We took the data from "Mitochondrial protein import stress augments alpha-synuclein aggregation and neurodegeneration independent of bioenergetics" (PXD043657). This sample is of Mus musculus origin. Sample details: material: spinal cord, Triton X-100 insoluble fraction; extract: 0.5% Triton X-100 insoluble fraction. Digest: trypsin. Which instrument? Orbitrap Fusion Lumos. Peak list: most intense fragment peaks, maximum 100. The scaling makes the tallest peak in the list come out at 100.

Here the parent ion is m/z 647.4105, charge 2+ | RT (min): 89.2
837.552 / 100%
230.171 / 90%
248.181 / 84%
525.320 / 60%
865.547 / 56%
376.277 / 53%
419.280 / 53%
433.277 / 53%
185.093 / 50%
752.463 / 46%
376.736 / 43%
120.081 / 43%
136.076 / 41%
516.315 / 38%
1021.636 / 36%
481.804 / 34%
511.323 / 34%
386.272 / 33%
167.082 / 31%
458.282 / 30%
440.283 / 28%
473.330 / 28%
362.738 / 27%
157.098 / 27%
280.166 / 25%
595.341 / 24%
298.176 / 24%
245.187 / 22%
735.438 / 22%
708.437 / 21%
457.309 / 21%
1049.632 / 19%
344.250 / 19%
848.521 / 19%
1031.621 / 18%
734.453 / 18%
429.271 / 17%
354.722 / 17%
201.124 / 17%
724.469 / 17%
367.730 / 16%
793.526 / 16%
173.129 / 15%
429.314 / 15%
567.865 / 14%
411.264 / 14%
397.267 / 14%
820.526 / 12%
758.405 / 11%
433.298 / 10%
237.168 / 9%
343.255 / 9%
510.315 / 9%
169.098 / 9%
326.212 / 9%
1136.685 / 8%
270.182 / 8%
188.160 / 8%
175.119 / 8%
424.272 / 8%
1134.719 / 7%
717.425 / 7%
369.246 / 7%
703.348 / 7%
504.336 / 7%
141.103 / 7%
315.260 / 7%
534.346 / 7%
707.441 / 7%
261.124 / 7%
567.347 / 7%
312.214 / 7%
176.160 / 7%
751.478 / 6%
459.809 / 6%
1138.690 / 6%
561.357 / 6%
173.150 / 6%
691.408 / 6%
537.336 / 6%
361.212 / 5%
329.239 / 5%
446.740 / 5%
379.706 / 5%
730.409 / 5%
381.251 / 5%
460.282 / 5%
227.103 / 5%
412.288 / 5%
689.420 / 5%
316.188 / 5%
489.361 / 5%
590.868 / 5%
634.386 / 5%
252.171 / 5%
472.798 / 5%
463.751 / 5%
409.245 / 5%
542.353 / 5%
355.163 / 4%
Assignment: (+229.16)-RAPPTLPSIL
Certainty: 99%
Elemental formula: C57[13C]4H105N14[15N]O15; Calculated monoisotopic mass: 1292.8019 Da; Error: +3.5 ppm; Intensity explained: 48%; Bonds covered: 6 of 9; Protein: Voltage-gated potassium channel KCNC3 (Kcnc3, Q63959); Organism: Mus musculus; Observed mass: 1292.806 Da; Order not fixed by the main ion series: P3-T5
Annotation: 837.552 a6; 230.171 tag ion; 525.320 b8(2+); 865.547 b6; 433.277 b6(2+); 752.463 b5; 376.736 b5(2+); 516.315 b8-H2O(2+); 1021.636 a8; 481.804 b7(2+); 386.272 b1; 440.283 b2-NH3; 280.166 LPS-H2O internal; 298.176 LPS internal; 245.187 y2; 735.438 b5-NH3; 457.309 b2; 1049.632 b8; 848.521 b6-NH3; 1031.621 b8-H2O; 734.453 b5-H2O; 429.271 y4; 724.469 a5; 367.730 b5-H2O(2+); 429.314 a2; 411.264 y4-H2O; 424.272 b6-H2O(2+); 537.336 b3-NH3; 634.386 b4-NH3; 472.798 b7-H2O(2+); 409.245 PPTL internal; 542.353 y5